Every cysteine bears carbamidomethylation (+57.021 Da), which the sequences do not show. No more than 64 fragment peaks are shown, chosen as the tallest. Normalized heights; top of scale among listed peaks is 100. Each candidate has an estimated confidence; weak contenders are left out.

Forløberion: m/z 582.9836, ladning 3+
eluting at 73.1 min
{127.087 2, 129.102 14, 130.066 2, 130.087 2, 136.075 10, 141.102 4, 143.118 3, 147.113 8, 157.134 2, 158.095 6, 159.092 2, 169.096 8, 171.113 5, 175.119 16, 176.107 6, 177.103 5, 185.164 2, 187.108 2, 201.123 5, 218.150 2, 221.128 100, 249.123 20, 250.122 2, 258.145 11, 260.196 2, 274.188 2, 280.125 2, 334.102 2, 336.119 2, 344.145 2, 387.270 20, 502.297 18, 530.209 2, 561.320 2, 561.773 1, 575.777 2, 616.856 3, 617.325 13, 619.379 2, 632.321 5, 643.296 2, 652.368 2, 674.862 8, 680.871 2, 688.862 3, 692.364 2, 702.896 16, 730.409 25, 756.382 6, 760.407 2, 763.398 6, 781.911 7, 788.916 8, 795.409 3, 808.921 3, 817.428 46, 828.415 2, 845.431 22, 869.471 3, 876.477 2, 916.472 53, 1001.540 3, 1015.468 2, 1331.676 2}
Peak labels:
ion	m/z
y3	258.15
y12++	616.86
y13++	652.37
y14++	702.90
y15++	760.41
y16++	788.92
y17++	817.43
b2	171.11
b12++	575.78
b13++	632.32
b14++	688.86
y7-H2O	730.41
y10-NH3	1001.54
y17-NH3++	808.92
a2	143.12
Putative peptide: IGGDTATIGRGEILLPAA with a sodium ion in place of a proton (+21.982 Da); the site is not settled
Match confidence: 90%
Also possible: none
From protein: Formylmethanofuran dehydrogenase, subunit C (SAMN04488557_3756, A0A1I7NVK4)
Residues: 253-270
Measured neutral mass: 1745.929 Da

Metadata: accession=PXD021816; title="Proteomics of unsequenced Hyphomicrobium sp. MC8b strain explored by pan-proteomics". The sample was sourced from Hyphomicrobium sp. MC8b. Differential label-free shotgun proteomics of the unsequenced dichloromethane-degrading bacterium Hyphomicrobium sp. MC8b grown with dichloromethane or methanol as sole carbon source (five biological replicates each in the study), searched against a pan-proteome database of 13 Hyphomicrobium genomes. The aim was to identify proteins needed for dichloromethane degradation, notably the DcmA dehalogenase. Sample conditions: strain: MC8b; material: cells; medium: mineral minimal medium; time: exponential phase; genome: PRJEB40967. Peptides were produced with trypsin as the protease. The data come from Q Exactive HF.